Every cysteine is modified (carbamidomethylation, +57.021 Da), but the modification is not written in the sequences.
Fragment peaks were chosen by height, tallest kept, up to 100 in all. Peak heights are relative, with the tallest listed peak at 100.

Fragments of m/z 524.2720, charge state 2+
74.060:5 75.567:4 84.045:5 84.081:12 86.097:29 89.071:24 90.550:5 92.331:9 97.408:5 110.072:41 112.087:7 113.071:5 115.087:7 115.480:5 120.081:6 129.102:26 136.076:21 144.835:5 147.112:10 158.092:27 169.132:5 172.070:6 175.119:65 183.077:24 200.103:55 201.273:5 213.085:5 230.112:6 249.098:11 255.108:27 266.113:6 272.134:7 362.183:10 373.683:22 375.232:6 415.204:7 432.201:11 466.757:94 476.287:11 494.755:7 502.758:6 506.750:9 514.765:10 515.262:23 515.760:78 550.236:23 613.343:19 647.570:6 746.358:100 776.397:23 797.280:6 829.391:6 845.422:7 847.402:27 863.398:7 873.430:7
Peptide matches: {"DRYHTSLR": "99%"}
PTMs: none; Molecular formula: C44H70N16O14; Theoretical neutral mass: 1046.5257 Da; Intensity explained: 49%; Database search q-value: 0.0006; Stretches of unproven order: S6-L7
Annotated peaks:
y7++ 466.757
parent-NH3++ 515.760
y1 175.119
Imm-H 110.072
Imm-L/I 86.097
b2-NH3 255.108
y1-NH3 158.092
y6 776.397
parent-H2O++ 515.262
Imm-Y 136.076
y5 613.343
y4 476.287
Imm-R-NH3 112.087
a7 845.422
b2 272.134
b7 873.430
y3 375.232
Imm-T 74.060

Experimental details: Biological source: Mus musculus. The sample: strain: LLCsr; tumor type: lung cancer; extract: membrane-enriched fraction. Peptides were produced with trypsin as the protease. Instrument and fragmentation method: Q Exactive, HCD.